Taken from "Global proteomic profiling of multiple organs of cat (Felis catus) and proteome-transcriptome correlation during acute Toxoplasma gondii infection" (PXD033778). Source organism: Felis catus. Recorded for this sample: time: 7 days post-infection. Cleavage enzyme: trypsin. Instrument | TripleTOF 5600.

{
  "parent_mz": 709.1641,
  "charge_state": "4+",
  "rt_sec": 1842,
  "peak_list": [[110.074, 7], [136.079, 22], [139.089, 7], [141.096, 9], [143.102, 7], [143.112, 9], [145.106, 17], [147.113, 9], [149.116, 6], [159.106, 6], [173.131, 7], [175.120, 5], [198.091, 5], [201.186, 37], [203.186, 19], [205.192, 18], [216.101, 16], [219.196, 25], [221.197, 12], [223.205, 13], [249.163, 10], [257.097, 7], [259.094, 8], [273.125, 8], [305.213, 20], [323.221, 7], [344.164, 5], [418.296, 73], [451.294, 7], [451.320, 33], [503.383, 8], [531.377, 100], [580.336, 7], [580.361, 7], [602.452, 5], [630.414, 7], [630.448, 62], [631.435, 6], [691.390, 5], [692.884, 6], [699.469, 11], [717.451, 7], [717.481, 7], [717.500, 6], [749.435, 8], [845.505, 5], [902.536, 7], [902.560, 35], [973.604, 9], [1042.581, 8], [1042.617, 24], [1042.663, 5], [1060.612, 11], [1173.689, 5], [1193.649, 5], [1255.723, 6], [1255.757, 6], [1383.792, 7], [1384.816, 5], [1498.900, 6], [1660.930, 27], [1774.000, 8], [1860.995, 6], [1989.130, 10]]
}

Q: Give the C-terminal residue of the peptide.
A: K, lysine.

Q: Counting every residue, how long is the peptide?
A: Residues: 17.

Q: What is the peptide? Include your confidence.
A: (itraq8)-LLVSQGASIYIENK(itraq8)EEK(itraq8)
P(correct): 99%

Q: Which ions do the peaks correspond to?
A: int EE at 259.094, cleaved tag at 305.213, b1 at 418.296, y1 at 451.320, a2 at 503.383, b2 at 531.377, y2 at 580.361, a3 at 602.452, b3 at 630.448, y3-H2O at 691.390, b4-H2O at 699.469, b4 at 717.481, y7++ at 749.435, b6 at 902.560, b7 at 973.604, b8-H2O at 1042.617, b8 at 1060.612, y5 at 1255.757, y6 at 1384.816, y8 at 1660.930, y9 at 1774.000, y12 at 1989.130

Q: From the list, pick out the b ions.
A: b1, b2, b3, b4, b6, b7 and b8.